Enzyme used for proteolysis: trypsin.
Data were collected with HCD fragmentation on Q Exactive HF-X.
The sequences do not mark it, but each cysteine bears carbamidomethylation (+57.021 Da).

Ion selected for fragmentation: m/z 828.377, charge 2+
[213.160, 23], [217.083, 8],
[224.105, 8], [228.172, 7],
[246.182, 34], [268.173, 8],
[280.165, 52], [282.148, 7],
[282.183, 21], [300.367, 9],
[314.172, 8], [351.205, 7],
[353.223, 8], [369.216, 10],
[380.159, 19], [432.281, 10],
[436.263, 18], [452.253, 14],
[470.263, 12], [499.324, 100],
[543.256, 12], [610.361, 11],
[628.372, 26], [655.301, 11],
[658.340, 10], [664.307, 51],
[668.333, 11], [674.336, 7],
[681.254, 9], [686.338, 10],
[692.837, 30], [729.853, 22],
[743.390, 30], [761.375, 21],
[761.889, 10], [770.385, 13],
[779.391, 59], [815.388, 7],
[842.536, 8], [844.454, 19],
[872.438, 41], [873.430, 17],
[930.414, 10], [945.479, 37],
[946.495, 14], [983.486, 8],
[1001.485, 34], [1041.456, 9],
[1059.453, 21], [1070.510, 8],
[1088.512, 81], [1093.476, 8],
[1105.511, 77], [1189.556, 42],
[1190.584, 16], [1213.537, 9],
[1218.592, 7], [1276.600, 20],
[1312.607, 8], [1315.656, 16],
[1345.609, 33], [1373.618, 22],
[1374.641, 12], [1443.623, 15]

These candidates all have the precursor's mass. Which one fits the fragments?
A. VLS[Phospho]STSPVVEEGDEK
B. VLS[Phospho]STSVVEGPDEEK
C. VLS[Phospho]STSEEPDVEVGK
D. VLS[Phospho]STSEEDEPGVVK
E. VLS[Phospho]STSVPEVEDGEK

D; VLS[Phospho]STSEEDEPGVVK. Tally of matched b and y ions: 6 for A, 6 for B, 8 for C, 11 for D and 6 for E.

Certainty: 99%
Peak assignments: 499.324: y5, 1088.512: y10, 779.391: precursor-H3PO4²⁺, 1189.556: y11, 872.438: y8, 246.182: y2, 1001.485: y9, 1345.609: y13-H3PO4, 743.390: y7, 628.372: y6, 213.160: b2, 729.853: y14-H3PO4²⁺, 282.183: b3-H3PO4, 1059.453: b10-H3PO4, 1276.600: y12, 380.159: b3, 470.263: b5-H3PO4, 610.361: y6-H2O, 686.338: b7-H3PO4, 369.216: b4-H3PO4, 930.414: b9-H3PO4, 1070.510: y10-H2O, 217.083: internal SE, 228.172: y2-H2O